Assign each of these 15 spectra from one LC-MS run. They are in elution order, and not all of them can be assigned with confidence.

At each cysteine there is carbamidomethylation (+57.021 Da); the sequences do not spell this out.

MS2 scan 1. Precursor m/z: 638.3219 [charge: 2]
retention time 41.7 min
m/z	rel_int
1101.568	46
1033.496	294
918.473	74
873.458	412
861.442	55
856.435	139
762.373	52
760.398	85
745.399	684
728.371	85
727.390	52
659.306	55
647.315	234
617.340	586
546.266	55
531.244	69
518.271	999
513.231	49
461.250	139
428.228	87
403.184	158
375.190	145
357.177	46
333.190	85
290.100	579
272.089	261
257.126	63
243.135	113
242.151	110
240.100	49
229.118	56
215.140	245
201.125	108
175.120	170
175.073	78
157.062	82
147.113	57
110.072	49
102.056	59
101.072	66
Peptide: SSDLQQVGGASAR
Chance of being right: 99%
Runners-up: nothing close
Formula: C50H86N18O21 | Protein's organism: Homo sapiens | Observed mass: 1274.629 Da
Ion assignments: y1 = 175.120, y3 = 333.190, y5 = 461.250, y6 = 518.271, y7 = 617.340, y8 = 745.399, y9 = 873.458, y11 = 1101.568, b2 = 175.073, b3 = 290.100, b4 = 403.184, b5 = 531.244, b6 = 659.306, y8-H2O = 727.390, y8-NH3 = 728.371, y9-NH3 = 856.435, y9-H2O^2 = 428.228, b2-H2O = 157.062, b3-H2O = 272.089, b5-H2O = 513.231, a4 = 375.190, DL-CO internal = 201.125, DL internal = 229.118, LQ internal = 242.151, QQ internal = 257.126, DLQ internal = 357.177, immonium Q = 101.072

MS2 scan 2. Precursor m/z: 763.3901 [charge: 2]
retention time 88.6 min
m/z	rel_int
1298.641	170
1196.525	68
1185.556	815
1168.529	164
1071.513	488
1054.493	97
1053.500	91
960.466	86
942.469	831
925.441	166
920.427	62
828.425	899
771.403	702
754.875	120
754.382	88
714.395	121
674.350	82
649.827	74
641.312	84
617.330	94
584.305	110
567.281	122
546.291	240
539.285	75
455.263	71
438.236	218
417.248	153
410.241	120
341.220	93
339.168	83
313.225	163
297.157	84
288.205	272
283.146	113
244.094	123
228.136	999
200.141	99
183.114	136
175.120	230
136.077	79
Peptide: AGVLNENGPGAEELR
Chance of being right: 99%
Runners-up: nothing close
Formula: C63H104N20O24 | Protein's organism: Homo sapiens | Observed mass: 1524.766 Da
Ion assignments: y1 = 175.120, y2 = 288.205, y3 = 417.248, y4 = 546.291, y5 = 617.330, y6 = 674.350, y7 = 771.403, y8 = 828.425, y9 = 942.469, y10 = 1071.513, y11 = 1185.556, y12 = 1298.641, y12^2 = 649.827, b3 = 228.136, b4 = 341.220, b5 = 455.263, b6 = 584.305, y9-NH3 = 925.441, y10-H2O = 1053.500, y10-NH3 = 1054.493, y11-NH3 = 1168.529, y12-NH3^2 = 641.312, b5-NH3 = 438.236, b6-NH3 = 567.281, a3 = 200.141, a4 = 313.225, precursor-H2O^2 = 754.382, precursor-NH3^2 = 754.875, NE internal = 244.094

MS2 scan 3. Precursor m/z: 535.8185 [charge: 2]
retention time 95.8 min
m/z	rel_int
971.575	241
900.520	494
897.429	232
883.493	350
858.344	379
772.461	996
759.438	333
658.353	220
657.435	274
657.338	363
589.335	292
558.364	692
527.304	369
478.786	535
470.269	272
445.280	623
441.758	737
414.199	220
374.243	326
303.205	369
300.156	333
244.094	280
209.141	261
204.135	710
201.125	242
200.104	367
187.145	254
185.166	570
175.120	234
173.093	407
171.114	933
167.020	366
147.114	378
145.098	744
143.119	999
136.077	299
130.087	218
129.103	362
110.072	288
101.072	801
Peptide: VAQDVLAAVGK
Chance of being right: 99%
Runners-up: nothing close
Formula: C47H83N13O15 | Protein's organism: Homo sapiens | Observed mass: 1069.622 Da
Ion assignments: y1 = 147.114, y2 = 204.135, y3 = 303.205, y4 = 374.243, y5 = 445.280, y6 = 558.364, y7 = 657.435, y8 = 772.461, y9 = 900.520, b2 = 171.114, b4 = 414.199, y1-H2O = 129.103, y1-NH3 = 130.087, y9-NH3 = 883.493, y9-H2O^2 = 441.758, a2 = 143.119, precursor-NH3^2 = 527.304, AQ internal = 200.104, QD internal = 244.094, immonium Q = 101.072

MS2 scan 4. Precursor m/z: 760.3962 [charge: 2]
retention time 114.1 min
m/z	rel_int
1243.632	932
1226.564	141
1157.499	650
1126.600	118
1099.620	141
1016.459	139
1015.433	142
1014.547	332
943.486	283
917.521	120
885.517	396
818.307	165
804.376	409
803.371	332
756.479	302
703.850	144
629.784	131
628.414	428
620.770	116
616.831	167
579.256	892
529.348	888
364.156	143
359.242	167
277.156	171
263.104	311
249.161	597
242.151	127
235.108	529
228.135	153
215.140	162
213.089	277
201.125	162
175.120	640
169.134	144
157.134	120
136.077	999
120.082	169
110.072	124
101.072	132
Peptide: LYN[Deamidated]NEEQVGLAIR
Chance of being right: 75%
Runners-up: LYNN[Deamidated]EEQVGLAIR 20%
Observed mass: 1518.778 Da
Ion assignments, assuming the first: y1 = 175.120, y3 = 359.242, y5 = 529.348, y6 = 628.414, y7 = 756.479, y8 = 885.517, y9 = 1014.547, y11 = 1243.632, y12^2 = 703.850, b2 = 277.156, a2 = 249.161, QV internal = 228.135, GLA internal = 242.151, immonium Q = 101.072, immonium Y = 136.077

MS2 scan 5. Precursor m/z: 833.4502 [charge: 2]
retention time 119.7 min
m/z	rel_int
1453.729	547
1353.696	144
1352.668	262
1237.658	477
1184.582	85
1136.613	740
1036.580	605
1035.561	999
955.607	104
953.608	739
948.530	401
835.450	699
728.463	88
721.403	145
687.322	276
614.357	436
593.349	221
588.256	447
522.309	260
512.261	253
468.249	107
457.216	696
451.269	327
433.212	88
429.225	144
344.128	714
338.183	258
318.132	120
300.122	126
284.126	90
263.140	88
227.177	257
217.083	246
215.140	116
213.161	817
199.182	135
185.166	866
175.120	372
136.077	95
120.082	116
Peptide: VLTDTTSLNQAALYR
Chance of being right: 99%
Runners-up: nothing close
Formula: C72H120N20O25 | Protein's organism: Homo sapiens | Observed mass: 1664.886 Da
Ion assignments: y1 = 175.120, y2 = 338.183, y3 = 451.269, y4 = 522.309, y5 = 593.349, y6 = 721.403, y7 = 835.450, y8 = 948.530, y9 = 1035.561, y10 = 1136.613, y11 = 1237.658, y12 = 1352.668, y13 = 1453.729, b2 = 213.161, a2 = 185.166, LT internal = 215.140, TD internal = 217.083, TDT-H2O internal = 300.122, TDT internal = 318.132, immonium Y = 136.077

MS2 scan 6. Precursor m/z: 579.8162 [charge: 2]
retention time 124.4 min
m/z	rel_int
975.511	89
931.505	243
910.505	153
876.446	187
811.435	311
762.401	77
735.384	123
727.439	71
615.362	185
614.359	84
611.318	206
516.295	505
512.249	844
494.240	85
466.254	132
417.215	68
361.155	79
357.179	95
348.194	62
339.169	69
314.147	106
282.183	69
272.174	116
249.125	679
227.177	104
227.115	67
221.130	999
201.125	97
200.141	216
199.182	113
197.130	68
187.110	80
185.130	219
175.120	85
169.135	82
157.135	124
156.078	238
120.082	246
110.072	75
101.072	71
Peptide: TFVSLVPTSAH
Chance of being right: 99%
Runners-up: nothing close
Formula: C53H83N13O16 | Protein's organism: Homo sapiens | Observed mass: 1157.618 Da
Ion assignments: y1 = 156.078, y2 = 227.115, y3 = 314.147, y5 = 512.249, y6 = 611.318, y8 = 811.435, y9 = 910.505, b2 = 249.125, b3 = 348.194, y5-H2O = 494.240, b4-H2O = 417.215, a2 = 221.130, VP-CO internal = 169.135, VS internal = 187.110, VP internal = 197.130, SL internal = 201.125, PTSA internal = 357.179, immonium H = 110.072, immonium F = 120.082

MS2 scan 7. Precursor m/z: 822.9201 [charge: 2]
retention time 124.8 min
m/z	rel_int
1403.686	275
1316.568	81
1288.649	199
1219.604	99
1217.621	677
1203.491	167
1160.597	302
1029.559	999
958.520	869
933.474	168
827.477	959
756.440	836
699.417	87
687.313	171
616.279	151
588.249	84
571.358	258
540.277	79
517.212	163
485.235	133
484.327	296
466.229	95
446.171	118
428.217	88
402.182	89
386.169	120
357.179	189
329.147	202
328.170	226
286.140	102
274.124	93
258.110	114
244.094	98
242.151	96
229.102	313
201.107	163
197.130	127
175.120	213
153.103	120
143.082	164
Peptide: AAVDAGMAMAGQSPVLR
Chance of being right: 99%
Runners-up: nothing close
Formula: C68H117N21O22S2 | Protein's organism: Homo sapiens | Observed mass: 1643.826 Da
Ion assignments: y1 = 175.120, y4 = 484.327, y5 = 571.358, y6 = 699.417, y7 = 756.440, y8 = 827.477, y9 = 958.520, y10 = 1029.559, y11 = 1160.597, y12 = 1217.621, y13 = 1288.649, y14 = 1403.686, b2 = 143.082, b3 = 242.151, b4 = 357.179, b5 = 428.217, b6 = 485.235, b7 = 616.279, b8 = 687.313, PV internal = 197.130, DAG internal = 244.094, AMA internal = 274.124, AVD internal = 286.140

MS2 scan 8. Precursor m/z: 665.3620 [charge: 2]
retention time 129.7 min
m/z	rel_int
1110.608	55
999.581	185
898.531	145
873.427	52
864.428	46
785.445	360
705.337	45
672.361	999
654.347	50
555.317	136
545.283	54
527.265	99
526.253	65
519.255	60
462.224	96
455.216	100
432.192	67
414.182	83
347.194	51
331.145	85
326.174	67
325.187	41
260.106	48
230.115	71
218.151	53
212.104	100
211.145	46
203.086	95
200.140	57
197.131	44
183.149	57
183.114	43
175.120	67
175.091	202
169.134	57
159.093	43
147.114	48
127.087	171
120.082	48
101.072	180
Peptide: AMQTLIPIDEAK
Chance of being right: 99%
Runners-up: nothing close
Formula: C58H100N14O19S | Protein's organism: Homo sapiens | Observed mass: 1328.709 Da
Ion assignments: y1 = 147.114, y2 = 218.151, y3 = 347.194, y4 = 462.224, y6 = 672.361, y7 = 785.445, y8 = 898.531, y9 = 999.581, b2 = 203.086, b3 = 331.145, b4 = 432.192, b5 = 545.283, y2-H2O = 200.140, y6-H2O = 654.347, y10-NH3 = 1110.608, y10-H2O^2 = 555.317, b4-H2O = 414.182, b5-H2O = 527.265, a2 = 175.091, IP-CO internal = 183.149, IP internal = 211.145, QT-H2O internal = 212.104, QT internal = 230.115, MQ internal = 260.106, PID internal = 326.174, PIDE internal = 455.216, PIDEA internal = 526.253, immonium Q = 101.072

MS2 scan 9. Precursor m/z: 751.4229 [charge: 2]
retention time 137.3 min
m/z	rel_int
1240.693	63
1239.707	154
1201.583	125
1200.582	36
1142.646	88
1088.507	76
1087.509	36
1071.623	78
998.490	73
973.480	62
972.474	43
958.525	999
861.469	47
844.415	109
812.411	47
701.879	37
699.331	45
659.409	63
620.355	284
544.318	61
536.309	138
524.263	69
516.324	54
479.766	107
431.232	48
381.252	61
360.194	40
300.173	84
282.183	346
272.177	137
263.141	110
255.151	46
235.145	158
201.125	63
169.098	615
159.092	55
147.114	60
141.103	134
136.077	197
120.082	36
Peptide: VYPALPSDVQTAIK
Chance of being right: 99%
Runners-up: nothing close
Formula: C69H112N16O21 | Protein's organism: Homo sapiens | Observed mass: 1500.831 Da
Ion assignments: y1 = 147.114, y6 = 659.409, y8 = 861.469, y9 = 958.525, y9^2 = 479.766, y10^2 = 536.309, y11 = 1142.646, y12 = 1239.707, y12^2 = 620.355, y13^2 = 701.879, b2 = 263.141, b3 = 360.194, b4 = 431.232, b5 = 544.318, a2 = 235.145, a5 = 516.324, PA-CO internal = 141.103, PA internal = 169.098, PAL internal = 282.183, immonium Y = 136.077

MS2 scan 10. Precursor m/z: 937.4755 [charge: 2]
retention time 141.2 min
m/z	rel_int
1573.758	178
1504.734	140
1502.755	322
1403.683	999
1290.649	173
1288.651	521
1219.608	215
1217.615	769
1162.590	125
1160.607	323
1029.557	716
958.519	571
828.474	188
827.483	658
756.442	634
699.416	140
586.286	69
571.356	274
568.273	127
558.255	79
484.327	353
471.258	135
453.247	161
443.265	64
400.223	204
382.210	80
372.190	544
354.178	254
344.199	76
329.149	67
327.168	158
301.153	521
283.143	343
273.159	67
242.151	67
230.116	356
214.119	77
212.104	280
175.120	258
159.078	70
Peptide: ASAAAVDAGMAMAGQSPVLR
Chance of being right: 99%
Runners-up: nothing close
Formula: C77H132N24O26S2 | Protein's organism: Homo sapiens | Observed mass: 1872.936 Da
Ion assignments: y1 = 175.120, y4 = 484.327, y5 = 571.356, y6 = 699.416, y7 = 756.442, y8 = 827.483, y9 = 958.519, y10 = 1029.557, y11 = 1160.607, y12 = 1217.615, y13 = 1288.651, y14 = 1403.683, y15 = 1502.755, b2 = 159.078, b3 = 230.116, b4 = 301.153, b5 = 372.190, b6 = 471.258, b7 = 586.286, b3-H2O = 212.104, b4-H2O = 283.143, b5-H2O = 354.178, b6-H2O = 453.247, b7-H2O = 568.273, a4 = 273.159, a6 = 443.265, AAA internal = 214.119, AAV internal = 242.151

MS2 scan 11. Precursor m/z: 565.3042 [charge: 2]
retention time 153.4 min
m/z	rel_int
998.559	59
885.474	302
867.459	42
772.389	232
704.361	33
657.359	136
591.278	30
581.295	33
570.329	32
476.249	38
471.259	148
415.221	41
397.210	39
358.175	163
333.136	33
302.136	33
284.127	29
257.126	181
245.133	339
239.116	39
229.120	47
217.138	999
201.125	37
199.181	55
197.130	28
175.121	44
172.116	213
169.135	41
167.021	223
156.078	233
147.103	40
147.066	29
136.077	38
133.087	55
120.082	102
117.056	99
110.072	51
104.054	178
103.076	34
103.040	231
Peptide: MLLDSVLTTH
Chance of being right: 99%
Runners-up: nothing close
Formula: C49H84N12O16S | Protein's organism: Homo sapiens | Observed mass: 1128.594 Da
Ion assignments: y1 = 156.078, y2 = 257.126, y3 = 358.175, y4 = 471.259, y5 = 570.329, y6 = 657.359, y7 = 772.389, y8 = 885.474, y9 = 998.559, b2 = 245.133, y2-H2O = 239.116, y8-H2O = 867.459, a2 = 217.138, LD-CO internal = 201.125, LD internal = 229.120, DSV-H2O internal = 284.127, DSV internal = 302.136, LDSV internal = 415.221, immonium M = 104.054, immonium H = 110.072

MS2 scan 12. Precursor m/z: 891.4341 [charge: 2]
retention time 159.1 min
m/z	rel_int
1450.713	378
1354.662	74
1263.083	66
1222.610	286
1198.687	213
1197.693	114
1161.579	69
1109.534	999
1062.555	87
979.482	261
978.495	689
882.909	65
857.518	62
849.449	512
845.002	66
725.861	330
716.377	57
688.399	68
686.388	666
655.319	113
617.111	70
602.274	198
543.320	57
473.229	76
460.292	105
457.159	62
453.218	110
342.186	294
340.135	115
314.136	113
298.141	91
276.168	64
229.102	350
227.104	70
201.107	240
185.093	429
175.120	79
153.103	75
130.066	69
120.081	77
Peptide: TTEPMLMEYPEAITR
Chance of being right: 99%
Runners-up: nothing close
Formula: C77H124N18O26S2 | Protein's organism: Homo sapiens | Observed mass: 1780.854 Da
Ion assignments: y1 = 175.120, y2 = 276.168, y4 = 460.292, y6 = 686.388, y7 = 849.449, y8 = 978.495, y9 = 1109.534, y10 = 1222.610, y12 = 1450.713, y12^2 = 725.861, b2-H2O = 185.093, b3-H2O = 314.136, b6-H2O = 655.319, precursor-NH3^2 = 882.909, PM-CO internal = 201.107, EP internal = 227.104, PM internal = 229.102, PEA internal = 298.141, PML internal = 342.186, PMLM internal = 473.229, PMLME internal = 602.274

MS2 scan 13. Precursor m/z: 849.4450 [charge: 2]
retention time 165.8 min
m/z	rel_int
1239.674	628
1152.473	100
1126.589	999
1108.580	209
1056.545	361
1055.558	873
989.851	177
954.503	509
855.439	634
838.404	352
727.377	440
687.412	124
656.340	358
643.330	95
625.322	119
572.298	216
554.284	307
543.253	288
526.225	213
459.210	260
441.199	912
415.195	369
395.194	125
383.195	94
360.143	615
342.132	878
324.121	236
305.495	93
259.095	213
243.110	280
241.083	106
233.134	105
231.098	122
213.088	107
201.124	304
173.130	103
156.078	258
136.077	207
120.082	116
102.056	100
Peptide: EETVLATVQALQTASH
Chance of being right: 99%
Runners-up: nothing close
Formula: C72H120N20O27 | Protein's organism: Homo sapiens | Observed mass: 1696.875 Da
Ion assignments: y1 = 156.078, y2 = 243.110, y4 = 415.195, y5 = 543.253, y6 = 656.340, y7 = 727.377, y8 = 855.439, y9 = 954.503, y10 = 1055.558, y11 = 1126.589, y12 = 1239.674, b2 = 259.095, b3 = 360.143, b4 = 459.210, b5 = 572.298, b6 = 643.330, y5-NH3 = 526.225, y8-NH3 = 838.404, y11-H2O = 1108.580, b2-H2O = 241.083, b3-H2O = 342.132, b4-H2O = 441.199, b5-H2O = 554.284, b6-H2O = 625.322, a1 = 102.056, a2 = 231.098, TV-CO internal = 173.130, TV internal = 201.124

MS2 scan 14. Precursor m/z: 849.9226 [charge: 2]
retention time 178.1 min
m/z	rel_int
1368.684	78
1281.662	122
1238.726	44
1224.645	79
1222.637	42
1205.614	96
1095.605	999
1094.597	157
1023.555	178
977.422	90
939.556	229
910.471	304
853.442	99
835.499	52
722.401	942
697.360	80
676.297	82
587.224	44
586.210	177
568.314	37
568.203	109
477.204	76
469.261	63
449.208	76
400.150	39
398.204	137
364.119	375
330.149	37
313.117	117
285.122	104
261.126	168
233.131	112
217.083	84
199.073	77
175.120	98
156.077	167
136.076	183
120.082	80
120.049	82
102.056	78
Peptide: TDM[Oxidation]IQALGGVEGILEH
Chance of being right: 90%
Runners-up: nothing close
Formula: C72H119N19O26S | Protein's organism: Homo sapiens | Observed mass: 1697.831 Da
Ion assignments: y1 = 156.077, y2 = 285.122, y3 = 398.204, y5 = 568.314, y6 = 697.360, y8 = 853.442, y9 = 910.471, y10 = 1023.555, y11 = 1094.597, y12 = 1222.637, b2 = 217.083, b3 = 364.119, b4 = 477.204, b6 = 676.297, y12-NH3 = 1205.614, b2-H2O = 199.073, a4 = 449.208, immonium E = 102.056
Likely interfering peptide: GGSESGEPYIPGVFFR, charge 2, m/z 849.92; its peaks: y1 = 175.120, y3 = 469.261, y6 = 722.401, b10 = 977.422, y9 = 1095.605, y10 = 1224.645, y11 = 1281.662

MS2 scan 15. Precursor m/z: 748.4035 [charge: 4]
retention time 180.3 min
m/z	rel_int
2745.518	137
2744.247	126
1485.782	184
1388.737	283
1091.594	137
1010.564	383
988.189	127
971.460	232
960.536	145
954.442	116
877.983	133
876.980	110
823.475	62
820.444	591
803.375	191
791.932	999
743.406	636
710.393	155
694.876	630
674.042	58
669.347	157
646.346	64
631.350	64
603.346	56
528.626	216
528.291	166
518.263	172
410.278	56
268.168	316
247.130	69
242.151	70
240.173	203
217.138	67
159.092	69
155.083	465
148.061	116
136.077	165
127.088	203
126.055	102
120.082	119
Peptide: MLQQSTNPAPGILGPPPPSFHLGGPAVGPR
Chance of being right: 90%
Runners-up: nothing close
Formula: C135H212N38O37S | Protein's organism: Homo sapiens | Observed mass: 2989.585 Da
Ion assignments: y8 = 710.393, y9 = 823.475, y10 = 960.536, y13^2 = 646.346, y14 = 1388.737, y14^2 = 694.876, y15 = 1485.782, y15^2 = 743.406, y16^2 = 791.932, y16^3 = 528.291, y17^2 = 820.444, y18^2 = 876.980, y21^2 = 1010.564, y21^3 = 674.042, b7 = 803.375, b9 = 971.460, b9-NH3 = 954.442, a2 = 217.138, PG-CO internal = 127.088, PG internal = 155.083, LQ internal = 242.151, PGI internal = 268.168, immonium F = 120.082, y16^3+i = 528.626

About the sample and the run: Sample origin: Homo sapiens. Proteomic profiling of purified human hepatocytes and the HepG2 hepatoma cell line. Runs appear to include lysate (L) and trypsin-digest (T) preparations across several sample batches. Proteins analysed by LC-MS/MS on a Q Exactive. Experimental condition: method: Q Exactive, LC-MS/MS. Tandem mass spectra were obtained by HCD.